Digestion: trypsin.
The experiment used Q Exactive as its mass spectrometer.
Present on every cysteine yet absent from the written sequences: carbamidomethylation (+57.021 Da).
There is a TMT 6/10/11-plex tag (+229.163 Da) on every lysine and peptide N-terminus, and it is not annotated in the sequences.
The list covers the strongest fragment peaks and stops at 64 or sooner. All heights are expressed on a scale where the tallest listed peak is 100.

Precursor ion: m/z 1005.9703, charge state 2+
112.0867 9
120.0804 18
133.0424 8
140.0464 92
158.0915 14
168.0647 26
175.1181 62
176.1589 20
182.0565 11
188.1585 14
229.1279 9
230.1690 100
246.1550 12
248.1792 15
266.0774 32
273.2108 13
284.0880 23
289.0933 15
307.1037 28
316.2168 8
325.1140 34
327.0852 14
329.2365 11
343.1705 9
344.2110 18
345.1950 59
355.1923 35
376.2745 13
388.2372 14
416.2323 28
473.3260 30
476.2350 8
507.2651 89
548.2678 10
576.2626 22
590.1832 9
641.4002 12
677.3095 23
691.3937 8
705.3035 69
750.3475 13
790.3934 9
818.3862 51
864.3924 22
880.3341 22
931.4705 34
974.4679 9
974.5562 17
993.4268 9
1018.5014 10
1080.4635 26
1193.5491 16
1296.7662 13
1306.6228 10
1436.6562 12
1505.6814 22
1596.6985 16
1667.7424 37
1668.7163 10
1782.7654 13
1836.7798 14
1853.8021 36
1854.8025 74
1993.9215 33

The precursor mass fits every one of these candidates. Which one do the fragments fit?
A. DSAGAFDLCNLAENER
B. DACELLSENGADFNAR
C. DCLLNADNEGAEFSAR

It's B: DACELLSENGADFNAR. b and y ions matched: 2 for A, 16 for B and 3 for C.

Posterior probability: 99%
Explained peaks: 112.0867 -> immonium R-NH3; 120.0804 -> immonium F; 133.0424 -> immonium C(cam); 158.0915 -> y1-NH3; 175.1181 -> y1; 229.1279 -> y2-NH3; 230.1690 -> cleaved tag; 246.1550 -> y2; 343.1705 -> y3-NH3; 345.1950 -> b1; 388.2372 -> a2; 416.2323 -> b2; 507.2651 -> y4; 548.2678 -> a3; 576.2626 -> b3; 677.3095 -> a4; 705.3035 -> b4; 750.3475 -> y7; 790.3934 -> a5; 818.3862 -> b5; 864.3924 -> y8; 931.4705 -> b6; 993.4268 -> y9; 1018.5014 -> b7; 1080.4635 -> y10; 1193.5491 -> y11; 1306.6228 -> y12